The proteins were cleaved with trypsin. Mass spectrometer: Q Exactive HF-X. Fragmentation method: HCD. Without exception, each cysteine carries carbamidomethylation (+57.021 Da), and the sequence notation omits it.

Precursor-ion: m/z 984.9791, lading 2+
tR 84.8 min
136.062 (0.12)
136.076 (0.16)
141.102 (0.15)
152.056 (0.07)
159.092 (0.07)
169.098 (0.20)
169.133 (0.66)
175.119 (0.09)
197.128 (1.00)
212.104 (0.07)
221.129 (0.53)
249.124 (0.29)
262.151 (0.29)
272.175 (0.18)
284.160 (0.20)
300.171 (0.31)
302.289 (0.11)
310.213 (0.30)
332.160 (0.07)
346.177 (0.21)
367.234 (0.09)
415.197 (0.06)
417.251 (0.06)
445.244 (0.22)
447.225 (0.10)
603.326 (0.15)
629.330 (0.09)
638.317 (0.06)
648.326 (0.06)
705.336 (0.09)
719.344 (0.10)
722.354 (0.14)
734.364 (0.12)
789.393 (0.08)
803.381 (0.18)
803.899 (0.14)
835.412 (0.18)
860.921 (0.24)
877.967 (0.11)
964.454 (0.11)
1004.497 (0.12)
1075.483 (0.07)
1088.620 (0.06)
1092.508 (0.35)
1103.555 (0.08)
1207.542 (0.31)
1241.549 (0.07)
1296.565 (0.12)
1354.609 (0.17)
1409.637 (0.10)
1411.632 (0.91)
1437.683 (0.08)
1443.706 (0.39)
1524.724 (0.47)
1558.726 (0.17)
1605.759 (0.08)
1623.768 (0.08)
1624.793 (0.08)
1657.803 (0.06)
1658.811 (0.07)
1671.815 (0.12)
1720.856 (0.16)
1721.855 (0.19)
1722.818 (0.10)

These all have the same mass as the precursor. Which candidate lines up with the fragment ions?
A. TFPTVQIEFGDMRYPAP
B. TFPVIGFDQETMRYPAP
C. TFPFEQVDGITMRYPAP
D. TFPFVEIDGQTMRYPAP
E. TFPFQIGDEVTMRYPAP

It's B: TFPVIGFDQETMRYPAP. Matched fragment ions of the b and y series: 9 for A, 15 for B, 11 for C, 10 for D and 10 for E.

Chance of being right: 99%
Fragment matches: y3 at 284.160 | y4 at 447.225 | y5 at 603.326 | y6 at 734.364 | y7 at 835.412 | y8 at 964.454 | y9 at 1092.508 | y10 at 1207.542 | y11 at 1354.609 | y12 at 1411.632 | y13 at 1524.724 | y15++ at 860.921 | b2 at 249.124 | b3 at 346.177 | b4 at 445.244 | y2-H2O at 169.098 | y9-NH3 at 1075.483 | y14-H2O at 1605.759 | a2 at 221.129 | a4 at 417.251 | internal PV-CO at 169.133 | internal PV at 197.128 | internal PVI at 310.213 | internal YPA at 332.160 | internal PVIG at 367.234 | internal PVIGFD at 629.330 | imm. Y at 136.076